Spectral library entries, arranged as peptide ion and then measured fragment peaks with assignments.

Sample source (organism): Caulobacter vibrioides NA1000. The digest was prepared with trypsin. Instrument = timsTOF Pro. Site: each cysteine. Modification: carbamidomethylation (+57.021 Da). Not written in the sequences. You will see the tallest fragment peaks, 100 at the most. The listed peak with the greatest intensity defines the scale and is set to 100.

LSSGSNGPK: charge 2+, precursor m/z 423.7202
moz = 201.123 h = 2 ion = b2
moz = 226.152 h = 2 ion = y2-H2O
moz = 231.106 h = 2
moz = 239.151 h = 2
moz = 241.092 h = 2 ion = internal-GSN-H2O
moz = 244.165 h = 6 ion = y2
moz = 247.139 h = 2
moz = 259.106 h = 2 ion = internal-GSN
moz = 283.104 h = 2
moz = 291.624 h = 2
moz = 294.585 h = 2
moz = 296.163 h = 2
moz = 301.186 h = 14 ion = y3
moz = 302.104 h = 3
moz = 307.917 h = 2
moz = 311.096 h = 3
moz = 312.172 h = 2
moz = 314.650 h = 3
moz = 316.124 h = 2 ion = internal-GSNG
moz = 320.070 h = 3
moz = 323.097 h = 2
moz = 331.609 h = 4
moz = 336.152 h = 2
moz = 337.134 h = 2
moz = 337.640 h = 4
moz = 337.649 h = 2
moz = 339.132 h = 2
moz = 340.139 h = 2
moz = 353.184 h = 6
moz = 358.140 h = 2
moz = 367.140 h = 4
moz = 368.119 h = 2
moz = 374.187 h = 2
moz = 378.137 h = 6
moz = 380.193 h = 5
moz = 381.176 h = 4
moz = 386.214 h = 2
moz = 387.699 h = 2
moz = 392.686 h = 3
moz = 397.199 h = 3
moz = 398.211 h = 6
moz = 403.154 h = 4
moz = 405.102 h = 3
moz = 406.669 h = 2
moz = 407.174 h = 3
moz = 407.215 h = 2
moz = 409.160 h = 2
moz = 413.174 h = 2
moz = 415.192 h = 2
moz = 415.231 h = 15 ion = y4
moz = 416.186 h = 3
moz = 426.199 h = 2
moz = 429.127 h = 2
moz = 437.142 h = 2
moz = 439.178 h = 2
moz = 446.174 h = 2
moz = 451.152 h = 2
moz = 451.203 h = 3
moz = 456.225 h = 2
moz = 467.225 h = 4
moz = 474.166 h = 2
moz = 474.284 h = 2
moz = 485.231 h = 6 ion = y5-NH3
moz = 488.238 h = 2
moz = 502.260 h = 13 ion = y5
moz = 503.223 h = 3
moz = 505.204 h = 3
moz = 517.198 h = 2
moz = 531.164 h = 2
moz = 531.277 h = 2
moz = 541.276 h = 3 ion = y6-H2O
moz = 542.252 h = 7 ion = y6-NH3
moz = 543.217 h = 2
moz = 559.282 h = 35 ion = y6
moz = 567.148 h = 3
moz = 569.232 h = 2
moz = 570.250 h = 3
moz = 574.275 h = 3
moz = 575.175 h = 2
moz = 583.167 h = 2
moz = 588.233 h = 2
moz = 593.259 h = 4
moz = 610.286 h = 3
moz = 611.276 h = 2
moz = 612.205 h = 2
moz = 616.306 h = 2
moz = 617.266 h = 2
moz = 628.303 h = 8 ion = y7-H2O
moz = 629.292 h = 16 ion = y7-NH3
moz = 646.314 h = 89 ion = y7
moz = 656.295 h = 4
moz = 680.303 h = 3
moz = 686.311 h = 2
moz = 697.326 h = 14
moz = 699.308 h = 2
moz = 704.333 h = 2
moz = 715.341 h = 10 ion = y8-H2O
moz = 716.322 h = 10 ion = y8-NH3
moz = 733.348 h = 100 ion = y8
moz = 743.330 h = 10
Chance of being right: 99%

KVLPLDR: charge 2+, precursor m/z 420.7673
moz = 229.175 h = 2
moz = 236.139 h = 4
moz = 256.124 h = 3
moz = 268.164 h = 4
moz = 273.114 h = 3
moz = 290.146 h = 5 ion = y2
moz = 291.156 h = 2
moz = 306.224 h = 3
moz = 323.242 h = 4 ion = b3-H2O
moz = 324.239 h = 3
moz = 324.250 h = 4
moz = 326.176 h = 2
moz = 327.172 h = 3
moz = 331.229 h = 2
moz = 334.056 h = 2
moz = 341.257 h = 9 ion = b3
moz = 343.196 h = 4
moz = 347.662 h = 1
moz = 357.190 h = 2
moz = 359.108 h = 4
moz = 361.248 h = 2
moz = 372.189 h = 1
moz = 376.672 h = 2
moz = 385.819 h = 2
moz = 386.198 h = 2 ion = y3-NH3
moz = 387.212 h = 4
moz = 403.227 h = 2 ion = y3
moz = 412.248 h = 3 ion = parent-NH3 2+
moz = 414.099 h = 1
moz = 434.191 h = 3
moz = 440.244 h = 1
moz = 440.259 h = 11
moz = 457.271 h = 2
moz = 458.254 h = 2
moz = 482.264 h = 3 ion = y4-H2O
moz = 483.257 h = 12 ion = y4-NH3
moz = 499.291 h = 2
moz = 500.283 h = 100 ion = y4
moz = 502.555 h = 1
moz = 504.058 h = 1
moz = 536.318 h = 2
moz = 539.256 h = 2
moz = 548.281 h = 2
moz = 553.336 h = 2
moz = 564.282 h = 1
moz = 565.254 h = 3
moz = 565.294 h = 1
moz = 582.311 h = 1
moz = 589.331 h = 3
moz = 595.346 h = 3 ion = y5-H2O
moz = 595.372 h = 2
moz = 596.337 h = 12 ion = y5-NH3
moz = 611.578 h = 2
moz = 613.107 h = 1
moz = 613.310 h = 1
moz = 613.369 h = 77 ion = y5
moz = 613.388 h = 4
moz = 615.359 h = 3
moz = 623.352 h = 2
moz = 630.330 h = 2
moz = 669.330 h = 1
moz = 693.449 h = 2
moz = 712.433 h = 53 ion = y6
moz = 722.423 h = 10
moz = 731.364 h = 2
moz = 744.441 h = 2
Chance of being right: 99%